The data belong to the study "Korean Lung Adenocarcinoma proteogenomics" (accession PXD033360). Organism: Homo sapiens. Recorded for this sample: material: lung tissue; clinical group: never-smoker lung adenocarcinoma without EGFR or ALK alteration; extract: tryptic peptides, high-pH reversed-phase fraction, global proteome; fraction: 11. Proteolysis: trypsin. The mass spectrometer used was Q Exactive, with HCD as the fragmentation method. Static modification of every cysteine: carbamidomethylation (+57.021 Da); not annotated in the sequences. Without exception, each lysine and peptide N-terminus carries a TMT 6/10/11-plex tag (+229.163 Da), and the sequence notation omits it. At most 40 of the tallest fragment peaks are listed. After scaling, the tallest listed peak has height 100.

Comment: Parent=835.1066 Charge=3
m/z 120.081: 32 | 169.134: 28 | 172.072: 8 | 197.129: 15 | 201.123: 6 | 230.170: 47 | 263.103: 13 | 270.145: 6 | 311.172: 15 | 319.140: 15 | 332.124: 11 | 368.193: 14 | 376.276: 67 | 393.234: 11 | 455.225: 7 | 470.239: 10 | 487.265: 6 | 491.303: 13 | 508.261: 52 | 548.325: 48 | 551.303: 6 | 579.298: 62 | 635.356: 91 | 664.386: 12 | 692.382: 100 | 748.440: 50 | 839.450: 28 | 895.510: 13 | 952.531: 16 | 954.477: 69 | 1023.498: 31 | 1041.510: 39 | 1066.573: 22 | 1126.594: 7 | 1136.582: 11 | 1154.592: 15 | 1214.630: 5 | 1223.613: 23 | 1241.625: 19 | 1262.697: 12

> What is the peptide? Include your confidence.
1. YDAIFDSLSPVNGFLSGDK (near certain, 99%)

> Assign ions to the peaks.
120.081: imm. F
169.134: int(PV-CO)
172.072: int(NG)
197.129: int(PV)
201.123: int(SL)
230.170: whole tag
263.103: int(FD)
311.172: int(PVN)
319.140: int(NGF)
368.193: int(PVNG)
376.276: y1
393.234: b1
491.303: y2
508.261: b2
548.325: y3
551.303: a3
579.298: b3
635.356: y4
664.386: a4
692.382: b4
748.440: y5
839.450: b5
895.510: y6
952.531: y7
954.477: b6
1023.498: b7-H2O
1041.510: b7
1066.573: y8
1126.594: a8
1136.582: b8-H2O
1154.592: b8
1223.613: b9-H2O
1241.625: b9
1262.697: y10